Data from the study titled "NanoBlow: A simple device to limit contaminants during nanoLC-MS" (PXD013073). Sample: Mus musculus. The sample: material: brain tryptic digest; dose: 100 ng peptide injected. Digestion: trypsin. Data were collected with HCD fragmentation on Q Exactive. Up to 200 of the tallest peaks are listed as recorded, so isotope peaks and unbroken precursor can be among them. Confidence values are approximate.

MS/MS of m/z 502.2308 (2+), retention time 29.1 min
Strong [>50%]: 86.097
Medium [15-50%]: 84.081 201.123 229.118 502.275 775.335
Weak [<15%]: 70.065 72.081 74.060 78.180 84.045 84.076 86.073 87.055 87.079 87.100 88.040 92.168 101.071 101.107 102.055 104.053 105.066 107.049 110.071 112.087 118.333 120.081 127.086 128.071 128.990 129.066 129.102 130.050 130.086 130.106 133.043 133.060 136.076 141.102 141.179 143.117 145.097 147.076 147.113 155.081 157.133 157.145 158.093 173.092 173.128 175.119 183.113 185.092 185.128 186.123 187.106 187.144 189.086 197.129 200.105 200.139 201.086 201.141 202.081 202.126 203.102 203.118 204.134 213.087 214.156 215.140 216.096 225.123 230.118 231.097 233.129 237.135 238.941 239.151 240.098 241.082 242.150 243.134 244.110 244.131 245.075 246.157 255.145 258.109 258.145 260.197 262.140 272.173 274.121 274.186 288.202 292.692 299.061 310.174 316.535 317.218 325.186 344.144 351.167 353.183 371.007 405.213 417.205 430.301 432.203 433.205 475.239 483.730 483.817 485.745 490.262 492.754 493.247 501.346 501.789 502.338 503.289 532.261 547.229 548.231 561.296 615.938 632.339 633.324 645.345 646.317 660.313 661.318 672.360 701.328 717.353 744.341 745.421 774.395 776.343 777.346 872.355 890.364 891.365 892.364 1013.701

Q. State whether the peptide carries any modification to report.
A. Yes. Present: carbamidomethylation on C6.

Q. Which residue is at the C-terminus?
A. Arginine (R)

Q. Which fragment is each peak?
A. 86.097 is imm L/I; 775.335 is y6; 201.123 is a2; 229.118 is b2; 70.065 is imm P; 890.364 is y7; 547.229 is y4; 432.203 is y3; 175.119 is y1; 344.144 is b3; 891.365 is y7 M+1; 660.313 is y5; 776.343 is y6 M+1; 87.100 is imm L/I M+1; 272.173 is y2; 88.040 is imm D; 255.145 is y2-NH3; 202.126 is a2 M+1; 274.121 is y4++; 661.318 is y5 M+1; 548.231 is y4 M+1; 133.043 is imm C(cam); 777.346 is y6 M+2; 892.364 is y7 M+2; 433.205 is y3 M+1; 872.355 is y7-H2O; 158.093 is y1-NH3; 112.087 is imm R-NH3

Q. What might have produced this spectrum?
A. LDDLDC(cam)PR (prob. 99%)

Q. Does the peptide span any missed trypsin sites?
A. Missed cleavages: none.

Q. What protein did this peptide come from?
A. Intercellular adhesion molecule 5 (Icam5, Q60625), residues 410 to 417.